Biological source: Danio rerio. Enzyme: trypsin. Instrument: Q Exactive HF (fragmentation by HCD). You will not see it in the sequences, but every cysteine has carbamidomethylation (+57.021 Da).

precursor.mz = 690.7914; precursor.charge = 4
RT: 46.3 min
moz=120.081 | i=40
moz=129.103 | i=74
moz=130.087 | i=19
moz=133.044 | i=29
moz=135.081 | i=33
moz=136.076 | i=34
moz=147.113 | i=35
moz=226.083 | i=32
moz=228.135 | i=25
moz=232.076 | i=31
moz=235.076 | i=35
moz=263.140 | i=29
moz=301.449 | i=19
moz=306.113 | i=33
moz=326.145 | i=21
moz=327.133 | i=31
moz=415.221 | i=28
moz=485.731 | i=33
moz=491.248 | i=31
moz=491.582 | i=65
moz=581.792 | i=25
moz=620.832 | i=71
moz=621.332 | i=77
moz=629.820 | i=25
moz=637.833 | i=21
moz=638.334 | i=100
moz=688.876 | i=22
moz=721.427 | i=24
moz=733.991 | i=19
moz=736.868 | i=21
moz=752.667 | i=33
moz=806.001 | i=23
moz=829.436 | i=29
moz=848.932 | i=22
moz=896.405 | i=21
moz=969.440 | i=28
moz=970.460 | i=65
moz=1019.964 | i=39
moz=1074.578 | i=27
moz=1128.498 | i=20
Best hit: ENTCGCTFNDHYYKPGEEFYTK (confidence 0.90)
Modifications: only the fixed ones
Elemental formula: C121H166N30O41S2
Calculated mass: 2759.1268 Da
Error: +3.5 ppm
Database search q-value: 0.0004
Protein's organism: Danio rerio
Measured neutral mass: 2759.136 Da
Marked peaks:
120.081	Imm-F
129.103	y1-H2O
130.087	y1-NH3
133.044	Imm-C(cam)
136.076	Imm-Y
147.113	y1
226.083	b2-H2O
327.133	b3-H2O
485.731	y8++
752.667	y18+++
806.001	y19+++
969.440	y15++
970.460	y8
1019.964	y16++
1128.498	y18++